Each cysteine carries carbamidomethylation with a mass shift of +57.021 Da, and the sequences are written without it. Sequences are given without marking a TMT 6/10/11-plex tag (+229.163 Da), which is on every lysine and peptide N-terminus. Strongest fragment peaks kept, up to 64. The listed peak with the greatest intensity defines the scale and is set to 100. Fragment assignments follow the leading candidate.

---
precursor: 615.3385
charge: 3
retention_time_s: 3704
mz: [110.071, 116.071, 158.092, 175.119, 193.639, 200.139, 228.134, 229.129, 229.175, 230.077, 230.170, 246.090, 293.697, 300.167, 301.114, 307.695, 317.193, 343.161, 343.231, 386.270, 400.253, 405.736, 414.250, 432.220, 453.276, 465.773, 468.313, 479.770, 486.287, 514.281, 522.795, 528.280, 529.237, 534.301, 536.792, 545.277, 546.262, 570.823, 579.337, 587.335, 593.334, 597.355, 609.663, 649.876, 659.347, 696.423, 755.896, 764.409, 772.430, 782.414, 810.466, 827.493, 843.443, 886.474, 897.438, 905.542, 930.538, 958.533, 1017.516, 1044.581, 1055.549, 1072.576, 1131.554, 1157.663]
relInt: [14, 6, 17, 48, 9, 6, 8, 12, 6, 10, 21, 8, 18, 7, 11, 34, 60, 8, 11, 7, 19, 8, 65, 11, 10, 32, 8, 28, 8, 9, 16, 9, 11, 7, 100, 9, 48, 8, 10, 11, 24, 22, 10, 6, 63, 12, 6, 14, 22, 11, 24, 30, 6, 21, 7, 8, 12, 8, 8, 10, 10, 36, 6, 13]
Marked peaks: 158.092 = y1-17, 175.119 = y1, 193.639 = b1^2+, 200.139 = internal-NI-28, 228.134 = internal-NI, 229.129 = y2-17, 230.077 = internal-ND, 230.170 = tag ion, 246.090 = internal-NM, 300.167 = y3-17, 301.114 = internal-NDA, 307.695 = b3^2+, 317.193 = y3, 343.161 = internal-EVN, 386.270 = b1, 405.736 = b5-17^2+, 414.250 = b5^2+, 432.220 = y4, 468.313 = b2-17, 479.770 = b6^2+, 528.280 = b7-17^2+, 529.237 = y5-17, 536.792 = b7^2+, 546.262 = y5, 593.334 = b8^2+, 597.355 = b3-17, 609.663 = prec-17^3+, 649.876 = b9^2+, 659.347 = y6, 696.423 = b4-17, 755.896 = b11-17^2+, 764.409 = b11^2+, 772.430 = y7, 810.466 = b5-17, 827.493 = b5, 886.474 = y8, 930.538 = a6, 958.533 = b6, 1017.516 = y9, 1044.581 = a7, 1055.549 = b7-17, 1072.576 = b7, 1131.554 = y10
Best match: RVEVNMNIINDAAR, near certain
PTMs: only the fixed ones; Monoisotopic mass: 1842.9937 Da; Precursor mass error: -0.0 ppm; Backbone bonds with an ion: 11 of 13; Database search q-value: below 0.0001; Taxon: Drosophila melanogaster; Measured neutral mass: 1842.994 Da; Order not shown by the fragments: V2-E3

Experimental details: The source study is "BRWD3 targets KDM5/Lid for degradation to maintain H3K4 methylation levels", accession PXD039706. Sample: Drosophila melanogaster. The peptides result from digestion with trypsin. Recorded with HCD fragmentation (instrument: Orbitrap Fusion).